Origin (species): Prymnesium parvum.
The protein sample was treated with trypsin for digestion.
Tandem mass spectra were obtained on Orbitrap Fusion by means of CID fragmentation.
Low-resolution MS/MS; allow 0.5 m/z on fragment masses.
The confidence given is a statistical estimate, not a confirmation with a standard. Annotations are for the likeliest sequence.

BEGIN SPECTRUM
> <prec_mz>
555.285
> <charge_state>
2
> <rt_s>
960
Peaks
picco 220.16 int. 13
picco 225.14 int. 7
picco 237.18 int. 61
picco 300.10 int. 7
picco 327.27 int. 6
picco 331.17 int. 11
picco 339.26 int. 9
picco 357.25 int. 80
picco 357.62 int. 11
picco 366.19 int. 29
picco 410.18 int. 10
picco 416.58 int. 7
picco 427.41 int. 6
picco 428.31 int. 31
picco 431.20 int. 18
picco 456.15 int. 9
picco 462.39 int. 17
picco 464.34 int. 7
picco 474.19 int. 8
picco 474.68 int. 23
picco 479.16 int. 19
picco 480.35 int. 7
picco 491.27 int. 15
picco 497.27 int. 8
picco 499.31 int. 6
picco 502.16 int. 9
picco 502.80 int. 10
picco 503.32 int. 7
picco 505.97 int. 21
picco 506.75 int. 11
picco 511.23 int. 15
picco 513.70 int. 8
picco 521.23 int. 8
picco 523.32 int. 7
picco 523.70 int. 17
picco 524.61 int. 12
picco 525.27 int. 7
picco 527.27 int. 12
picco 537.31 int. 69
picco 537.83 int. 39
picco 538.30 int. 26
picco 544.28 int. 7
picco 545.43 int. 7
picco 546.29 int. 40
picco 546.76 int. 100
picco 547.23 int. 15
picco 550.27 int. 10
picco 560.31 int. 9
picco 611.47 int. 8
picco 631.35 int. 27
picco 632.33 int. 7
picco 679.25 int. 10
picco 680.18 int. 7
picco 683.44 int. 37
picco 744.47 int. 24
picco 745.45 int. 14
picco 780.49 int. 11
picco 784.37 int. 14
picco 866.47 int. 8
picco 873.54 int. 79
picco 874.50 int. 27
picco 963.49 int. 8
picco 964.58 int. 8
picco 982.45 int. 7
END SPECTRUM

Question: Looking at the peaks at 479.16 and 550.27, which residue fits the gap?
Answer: Here the gap is 71.11, a match for alanine (A) with its residue mass of 71.04.

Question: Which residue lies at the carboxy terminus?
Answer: Arginine, symbol R.

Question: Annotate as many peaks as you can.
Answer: y(4) = 431.20, y(5) = 560.31, y(6) = 631.35, y(7) = 744.47, y(8) = 873.54, y(9)(2+) = 505.97, b(2) = 237.18, b(3) = 366.19, b(4) = 479.16, b(5) = 550.27, b(6) = 679.25, precursor-H2O(2+) = 546.76, b(4) isotope = 480.35, y(6) isotope = 632.33, y(7) isotope = 745.45, y(8) isotope = 874.50

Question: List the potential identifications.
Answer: VHELAEAQGR (0.99)

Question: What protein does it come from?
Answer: L-Fucosyltransferase (AB1Y20_020536, A0AB34JXP5), residues 155 to 164.

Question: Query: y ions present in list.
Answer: y4, y5, y6, y7, y8 and y9.